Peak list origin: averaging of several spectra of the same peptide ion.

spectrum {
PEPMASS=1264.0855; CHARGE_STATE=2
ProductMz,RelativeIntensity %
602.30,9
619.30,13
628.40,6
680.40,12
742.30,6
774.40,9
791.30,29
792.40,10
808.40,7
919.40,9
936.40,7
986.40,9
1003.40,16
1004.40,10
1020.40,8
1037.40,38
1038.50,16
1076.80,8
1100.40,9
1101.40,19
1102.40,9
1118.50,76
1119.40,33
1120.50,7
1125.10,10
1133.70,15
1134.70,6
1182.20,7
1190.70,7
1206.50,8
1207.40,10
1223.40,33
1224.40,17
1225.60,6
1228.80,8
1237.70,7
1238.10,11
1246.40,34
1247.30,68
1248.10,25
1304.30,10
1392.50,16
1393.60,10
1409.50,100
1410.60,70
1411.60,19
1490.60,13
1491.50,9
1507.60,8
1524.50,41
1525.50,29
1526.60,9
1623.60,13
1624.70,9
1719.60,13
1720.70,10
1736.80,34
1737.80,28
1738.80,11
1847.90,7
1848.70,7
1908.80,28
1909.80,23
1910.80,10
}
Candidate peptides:
- NFNKDGDLVDWWTQQSANNFK	near certain, 99%
PTMs: none; Molecular formula: C113H159N31O36; Calculated monoisotopic mass: 2526.1564 Da; Explained intensity: 74%; Protein match: Neprilysin (Mme, P07861); Organism: Rattus norvegicus
Annotated peaks: 602.30 is b(5)-NH3, 619.30 is b(5), 680.40 is y(6), 791.30 is b(7), 792.40 is b(7) 13C, 808.40 is y(7), 919.40 is y(8)-NH3, 936.40 is y(8), 986.40 is b(9)-NH3, 1003.40 is b(9), 1004.40 is b(9) 13C, 1020.40 is y(9)-NH3, 1037.40 is y(9), 1038.50 is y(9) 13C, 1100.40 is b(10)-H2O, 1101.40 is b(10)-NH3, 1102.40 is b(10)-NH3 13C, 1118.50 is b(10), 1119.40 is b(10) 13C, 1133.70 is y(19)++, 1206.50 is y(10)-NH3, 1223.40 is y(10), 1224.40 is y(10) 13C, 1392.50 is y(11)-NH3, 1393.60 is y(11)-NH3 13C, 1409.50 is y(11), 1410.60 is y(11) 13C, 1490.60 is b(12), 1491.50 is b(12) 13C, 1507.60 is y(12)-NH3, 1524.50 is y(12), 1525.50 is y(12) 13C, 1623.60 is y(13), 1624.70 is y(13) 13C, 1719.60 is b(14), 1720.70 is b(14) 13C, 1736.80 is y(14), 1737.80 is y(14) 13C, 1847.90 is b(15), 1908.80 is y(16), 1909.80 is y(16) 13C

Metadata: Sample from Rattus norvegicus. The experiment used CID for fragmentation. MS2 resolution: low (0.5 m/z tolerance).